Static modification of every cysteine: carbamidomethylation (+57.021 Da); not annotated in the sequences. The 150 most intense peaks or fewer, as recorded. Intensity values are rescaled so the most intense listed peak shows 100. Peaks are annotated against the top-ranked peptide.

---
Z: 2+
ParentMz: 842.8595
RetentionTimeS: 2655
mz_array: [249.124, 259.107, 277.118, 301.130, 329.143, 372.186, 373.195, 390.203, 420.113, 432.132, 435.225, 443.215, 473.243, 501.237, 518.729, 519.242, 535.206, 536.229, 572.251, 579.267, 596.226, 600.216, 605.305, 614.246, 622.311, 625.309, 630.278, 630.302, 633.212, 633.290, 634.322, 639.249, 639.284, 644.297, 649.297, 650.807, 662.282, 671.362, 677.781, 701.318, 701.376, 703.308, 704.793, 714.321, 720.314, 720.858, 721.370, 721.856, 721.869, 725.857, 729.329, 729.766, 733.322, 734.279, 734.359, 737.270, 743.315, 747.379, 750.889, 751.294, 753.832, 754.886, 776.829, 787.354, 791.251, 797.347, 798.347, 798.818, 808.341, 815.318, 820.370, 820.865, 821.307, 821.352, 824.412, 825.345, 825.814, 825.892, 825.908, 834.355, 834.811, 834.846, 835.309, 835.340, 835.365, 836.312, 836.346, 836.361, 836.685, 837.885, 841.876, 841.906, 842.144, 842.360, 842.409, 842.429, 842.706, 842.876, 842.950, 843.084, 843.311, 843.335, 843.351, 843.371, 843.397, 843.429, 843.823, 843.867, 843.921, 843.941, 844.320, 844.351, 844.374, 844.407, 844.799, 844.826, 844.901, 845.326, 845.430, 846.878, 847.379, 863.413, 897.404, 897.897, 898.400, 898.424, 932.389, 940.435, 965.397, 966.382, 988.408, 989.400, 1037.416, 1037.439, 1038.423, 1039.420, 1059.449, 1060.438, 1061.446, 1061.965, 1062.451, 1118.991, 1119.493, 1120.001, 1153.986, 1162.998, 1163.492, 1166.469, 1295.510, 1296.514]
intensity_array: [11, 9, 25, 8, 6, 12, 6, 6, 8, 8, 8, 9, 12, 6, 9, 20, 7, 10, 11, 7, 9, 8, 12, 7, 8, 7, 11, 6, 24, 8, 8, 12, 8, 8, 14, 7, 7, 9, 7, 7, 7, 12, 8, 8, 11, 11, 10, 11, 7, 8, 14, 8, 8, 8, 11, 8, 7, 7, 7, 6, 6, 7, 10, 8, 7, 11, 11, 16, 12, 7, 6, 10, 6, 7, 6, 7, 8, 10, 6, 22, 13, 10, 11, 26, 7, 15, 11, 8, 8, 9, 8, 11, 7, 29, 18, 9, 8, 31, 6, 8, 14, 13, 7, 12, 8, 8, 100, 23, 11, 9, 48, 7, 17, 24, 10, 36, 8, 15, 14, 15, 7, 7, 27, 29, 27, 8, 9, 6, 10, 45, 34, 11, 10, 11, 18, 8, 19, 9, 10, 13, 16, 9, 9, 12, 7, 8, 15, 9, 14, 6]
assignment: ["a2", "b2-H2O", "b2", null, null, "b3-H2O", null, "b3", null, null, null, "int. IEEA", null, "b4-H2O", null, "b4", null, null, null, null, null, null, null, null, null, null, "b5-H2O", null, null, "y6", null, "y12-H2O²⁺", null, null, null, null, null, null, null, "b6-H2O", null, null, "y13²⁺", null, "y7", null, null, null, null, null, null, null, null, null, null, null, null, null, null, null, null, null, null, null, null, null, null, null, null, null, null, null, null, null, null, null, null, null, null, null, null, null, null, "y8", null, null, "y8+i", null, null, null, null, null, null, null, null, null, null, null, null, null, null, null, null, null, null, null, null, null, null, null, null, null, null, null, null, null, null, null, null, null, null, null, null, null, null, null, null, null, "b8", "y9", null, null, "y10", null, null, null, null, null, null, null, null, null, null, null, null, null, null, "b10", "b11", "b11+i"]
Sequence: EFIEEAMN[+0.9840]SNEDGAK - 0.95
PTMs: deamidation on N8
Molecular formula: C69H105N17O30S
Theoretical neutral mass: 1683.6934 Da
Error: +6.6 ppm
Matched intensity: 16%
Cleavages seen: 10 of 14
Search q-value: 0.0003
Residues whose order the peaks leave open: E1-F2, D12-K15

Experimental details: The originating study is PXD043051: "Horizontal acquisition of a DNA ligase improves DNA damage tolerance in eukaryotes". Species: Adineta vaga. Experimental condition: material: whole animal soluble protein extract. Proteolysis: trypsin. Instrument: timsTOF Pro.